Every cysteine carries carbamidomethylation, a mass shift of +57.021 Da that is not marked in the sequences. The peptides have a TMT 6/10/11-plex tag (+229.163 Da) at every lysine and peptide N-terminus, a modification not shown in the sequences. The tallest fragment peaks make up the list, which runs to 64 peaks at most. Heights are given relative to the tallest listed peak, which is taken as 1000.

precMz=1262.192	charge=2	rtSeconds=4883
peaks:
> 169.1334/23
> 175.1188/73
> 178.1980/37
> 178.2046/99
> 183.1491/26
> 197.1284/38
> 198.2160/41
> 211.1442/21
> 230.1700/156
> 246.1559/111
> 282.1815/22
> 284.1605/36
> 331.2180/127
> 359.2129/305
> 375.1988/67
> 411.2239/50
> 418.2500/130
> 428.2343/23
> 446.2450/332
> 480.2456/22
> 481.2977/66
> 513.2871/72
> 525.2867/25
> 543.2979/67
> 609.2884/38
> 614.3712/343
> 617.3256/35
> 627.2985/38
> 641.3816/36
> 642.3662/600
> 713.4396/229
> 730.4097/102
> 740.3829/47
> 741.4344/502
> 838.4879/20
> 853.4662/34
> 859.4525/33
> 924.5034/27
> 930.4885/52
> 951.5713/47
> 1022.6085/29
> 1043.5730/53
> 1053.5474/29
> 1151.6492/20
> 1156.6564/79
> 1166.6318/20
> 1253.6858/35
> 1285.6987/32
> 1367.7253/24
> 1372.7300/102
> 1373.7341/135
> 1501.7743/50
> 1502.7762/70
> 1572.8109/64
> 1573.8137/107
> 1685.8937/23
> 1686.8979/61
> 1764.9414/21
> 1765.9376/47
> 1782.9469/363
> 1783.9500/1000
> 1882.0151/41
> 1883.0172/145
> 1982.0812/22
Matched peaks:
169.1334: internal PV-CO
175.1188: y1+
183.1491: internal PL-CO
197.1284: internal PV
211.1442: internal PL
230.1700: intact tag
246.1559: y2+
282.1815: internal PLA
284.1605: internal SPV
331.2180: a1+
359.2129: b1+
375.1988: y3+
411.2239: internal PLAE
418.2500: a2+
428.2343: b2-H2O+
446.2450: b2+
525.2867: b3-H2O+
543.2979: b3+
614.3712: a4+
617.3256: y5+
627.2985: internal PLAESE
642.3662: b4+
713.4396: a5+
730.4097: y6+
741.4344: b5+
838.4879: b6+
859.4525: y7+
930.4885: y8+
951.5713: b7+
1022.6085: b8+
1043.5730: y9+
1151.6492: b9+
1156.6564: y10+
1253.6858: parent-NH3++
1285.6987: y11+
1367.7253: b11+
1372.7300: y12+
1373.7341: y12+ M+1
1501.7743: y13+
1502.7762: y13+ M+1
1572.8109: y14+
1573.8137: y14+ M+1
1685.8937: y15+
1764.9414: y16-H2O+
1782.9469: y16+
1882.0151: y17+
Top candidate: ESPVVPLAESELLAEILEEAR
Certainty: secure, 99%
Monoisotopic mass: 2522.3682 Da
Cleavages seen: 19 of 20

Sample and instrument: Species of origin: Mus musculus. Sample details: run type: fraction series; material: liver; genotype: Hlcs floxed; time: 24 h fasted; tmt mix: eGFP-injected control and iCre-injected Hlcs liver knockout; fraction: 16. Cleavage enzyme: trypsin. Instrument = Orbitrap Fusion Lumos; fragmentation = HCD.